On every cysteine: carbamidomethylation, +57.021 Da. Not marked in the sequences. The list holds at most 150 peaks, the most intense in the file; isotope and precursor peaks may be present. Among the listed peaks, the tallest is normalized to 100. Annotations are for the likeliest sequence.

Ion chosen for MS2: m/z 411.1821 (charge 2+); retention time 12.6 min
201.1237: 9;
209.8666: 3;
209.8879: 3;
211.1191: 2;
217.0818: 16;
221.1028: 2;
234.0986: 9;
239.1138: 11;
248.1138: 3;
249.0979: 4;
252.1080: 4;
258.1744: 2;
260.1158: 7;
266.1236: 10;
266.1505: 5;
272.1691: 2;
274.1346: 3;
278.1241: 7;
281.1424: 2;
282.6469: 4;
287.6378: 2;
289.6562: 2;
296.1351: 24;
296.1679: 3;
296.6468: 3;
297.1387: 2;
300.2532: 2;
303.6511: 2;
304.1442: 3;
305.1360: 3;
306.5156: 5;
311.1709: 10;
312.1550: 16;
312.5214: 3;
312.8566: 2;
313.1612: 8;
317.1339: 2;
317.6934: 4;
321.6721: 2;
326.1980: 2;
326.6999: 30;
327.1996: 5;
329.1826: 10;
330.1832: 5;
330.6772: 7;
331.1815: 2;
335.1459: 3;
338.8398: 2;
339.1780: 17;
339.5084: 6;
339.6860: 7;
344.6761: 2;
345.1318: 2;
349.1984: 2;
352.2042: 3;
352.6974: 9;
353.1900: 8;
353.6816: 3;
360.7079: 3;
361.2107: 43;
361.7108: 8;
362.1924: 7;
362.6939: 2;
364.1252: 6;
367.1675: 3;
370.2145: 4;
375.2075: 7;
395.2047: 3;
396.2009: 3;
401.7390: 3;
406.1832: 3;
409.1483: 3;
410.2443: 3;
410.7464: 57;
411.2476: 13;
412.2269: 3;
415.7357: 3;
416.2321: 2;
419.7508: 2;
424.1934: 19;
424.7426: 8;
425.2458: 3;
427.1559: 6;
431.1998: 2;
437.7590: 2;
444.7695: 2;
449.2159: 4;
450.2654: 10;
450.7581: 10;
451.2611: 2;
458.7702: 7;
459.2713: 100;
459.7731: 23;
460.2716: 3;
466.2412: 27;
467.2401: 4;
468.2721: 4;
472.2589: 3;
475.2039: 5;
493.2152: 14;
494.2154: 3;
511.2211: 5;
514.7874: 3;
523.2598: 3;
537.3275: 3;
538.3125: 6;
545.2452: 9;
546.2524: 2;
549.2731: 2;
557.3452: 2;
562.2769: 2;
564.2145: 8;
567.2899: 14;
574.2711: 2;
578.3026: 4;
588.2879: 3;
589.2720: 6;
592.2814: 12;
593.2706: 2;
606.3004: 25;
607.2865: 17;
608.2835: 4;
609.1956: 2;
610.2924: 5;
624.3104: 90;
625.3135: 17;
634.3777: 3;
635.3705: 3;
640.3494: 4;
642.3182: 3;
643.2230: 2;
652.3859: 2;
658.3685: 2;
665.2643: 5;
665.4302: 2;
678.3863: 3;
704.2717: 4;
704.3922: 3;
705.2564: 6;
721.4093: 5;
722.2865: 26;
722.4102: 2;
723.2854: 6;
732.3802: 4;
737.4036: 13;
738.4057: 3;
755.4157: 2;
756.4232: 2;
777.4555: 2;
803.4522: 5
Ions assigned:
* 201.1237 = y2-H3PO4
* 278.1241 = int. GTH-H2O
* 296.1351 = int. GTH
* 296.6468 = b6-H3PO4++
* 297.1387 = int. GTH 13C
* 329.1826 = y3-H3PO4
* 330.1832 = y3-H3PO4 13C
* 362.1924 = parent-H3PO4++
* 362.6939 = parent-H3PO4++ 13C
* 395.2047 = b4
* 409.1483 = y3-H2O
* 424.1934 = int. GTHQ
* 427.1559 = y3
* 466.2412 = y4-H3PO4
* 467.2401 = y4-H3PO4 13C
* 523.2598 = b5
* 564.2145 = y4
* 567.2899 = y5-H3PO4
* 592.2814 = b6-H3PO4
* 624.3104 = y6-H3PO4
* 625.3135 = y6-H3PO4 13C
* 665.2643 = y5
* 704.2717 = y6-H2O
* 705.2564 = y6-NH3
* 722.2865 = y6
* 723.2854 = y6 13C
Rank 1: VGTHQS[Phospho]L
Chance of being right: 0.99
Not ruled out: n/a
Mods: phosphorylation on S6; Calculated monoisotopic mass: 820.3480 Da; Mass error: +2.0 ppm; Matched intensity: 28%; Measured neutral mass: 820.350 Da; Residues whose order the peaks leave open: S6-L7

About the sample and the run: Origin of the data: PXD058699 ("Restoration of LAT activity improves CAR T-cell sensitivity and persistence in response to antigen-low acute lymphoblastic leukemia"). organism=Homo sapiens. Conditions of this sample: strain: Jurkat (CD22BBz CAR clone) co-incubated with NALM6; material: cells; time: 15 min co-incubation; extract: phosphopeptides (TiO2 and Fe-NTA enrichment); fraction: high pH fraction 5. Protease for the digest: trypsin. The instrument in this experiment was Q Exactive HF-X; ions were fragmented by HCD.